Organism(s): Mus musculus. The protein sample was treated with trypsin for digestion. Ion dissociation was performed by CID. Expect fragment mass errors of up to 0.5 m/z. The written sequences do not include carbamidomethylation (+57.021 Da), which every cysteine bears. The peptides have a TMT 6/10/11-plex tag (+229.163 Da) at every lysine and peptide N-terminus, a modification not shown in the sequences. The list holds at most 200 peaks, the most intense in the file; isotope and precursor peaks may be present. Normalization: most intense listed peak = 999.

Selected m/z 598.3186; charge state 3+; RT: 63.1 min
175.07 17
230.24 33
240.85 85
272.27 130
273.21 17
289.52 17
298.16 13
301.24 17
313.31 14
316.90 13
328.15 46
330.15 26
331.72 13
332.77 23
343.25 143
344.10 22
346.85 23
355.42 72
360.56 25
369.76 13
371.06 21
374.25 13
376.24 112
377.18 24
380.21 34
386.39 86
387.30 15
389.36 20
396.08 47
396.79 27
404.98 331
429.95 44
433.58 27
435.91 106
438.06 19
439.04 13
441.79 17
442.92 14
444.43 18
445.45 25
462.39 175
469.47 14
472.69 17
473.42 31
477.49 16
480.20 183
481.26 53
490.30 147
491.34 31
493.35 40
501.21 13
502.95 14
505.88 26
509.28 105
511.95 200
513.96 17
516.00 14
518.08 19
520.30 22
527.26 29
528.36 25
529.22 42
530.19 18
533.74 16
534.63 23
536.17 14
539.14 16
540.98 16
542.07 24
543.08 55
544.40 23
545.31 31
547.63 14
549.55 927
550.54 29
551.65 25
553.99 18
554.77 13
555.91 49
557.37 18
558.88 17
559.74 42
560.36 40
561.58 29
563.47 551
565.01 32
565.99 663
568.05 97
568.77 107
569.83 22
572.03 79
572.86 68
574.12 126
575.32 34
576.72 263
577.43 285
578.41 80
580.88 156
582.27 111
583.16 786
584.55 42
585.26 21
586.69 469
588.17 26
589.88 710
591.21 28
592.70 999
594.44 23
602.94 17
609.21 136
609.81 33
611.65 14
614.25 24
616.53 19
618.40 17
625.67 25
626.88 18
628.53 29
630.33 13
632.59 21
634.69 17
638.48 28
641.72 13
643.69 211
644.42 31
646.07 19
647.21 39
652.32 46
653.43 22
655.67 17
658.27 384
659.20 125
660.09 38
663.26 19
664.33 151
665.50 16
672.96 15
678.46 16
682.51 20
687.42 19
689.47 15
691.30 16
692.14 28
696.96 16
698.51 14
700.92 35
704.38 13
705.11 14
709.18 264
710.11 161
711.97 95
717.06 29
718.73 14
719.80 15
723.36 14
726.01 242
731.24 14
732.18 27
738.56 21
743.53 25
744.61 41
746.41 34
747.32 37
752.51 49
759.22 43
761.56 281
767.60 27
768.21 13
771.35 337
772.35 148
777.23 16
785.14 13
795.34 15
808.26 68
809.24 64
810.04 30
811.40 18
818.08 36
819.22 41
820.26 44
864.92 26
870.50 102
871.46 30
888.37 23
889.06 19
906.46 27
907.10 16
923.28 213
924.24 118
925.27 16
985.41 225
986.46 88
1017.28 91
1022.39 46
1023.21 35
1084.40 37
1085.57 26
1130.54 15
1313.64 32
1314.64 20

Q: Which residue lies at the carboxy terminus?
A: Arginine [R].

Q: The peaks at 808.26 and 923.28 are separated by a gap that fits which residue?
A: They sit 115.02 apart, and that matches aspartate (D) (residue mass 115.03).

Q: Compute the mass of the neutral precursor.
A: 1791.934 Da = 3 × (m/z − 1.00728).

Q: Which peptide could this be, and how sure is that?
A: AEVEIVDVNDHAPR [99%]

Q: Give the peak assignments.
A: 343.25: y_3 | 404.98: y_7++ | 435.91: b_6++ | 462.39: y_8++ | 480.20: y_4 | 481.26: y_4 isotope | 511.95: y_9++ | 529.22: b_3 | 530.19: b_3 isotope | 568.77: y_10++ | 658.27: b_4 | 659.20: b_4 isotope | 709.18: y_6 | 726.01: b_11++ | 761.56: b_12++ | 771.35: b_5 | 772.35: b_5 isotope | 808.26: y_7 | 870.50: b_6 | 871.46: b_6 isotope | 923.28: y_8 | 924.24: y_8 isotope | 985.41: b_7 | 986.46: b_7 isotope | 1022.39: y_9 | 1023.21: y_9 isotope | 1313.64: b_10 | 1314.64: b_10 isotope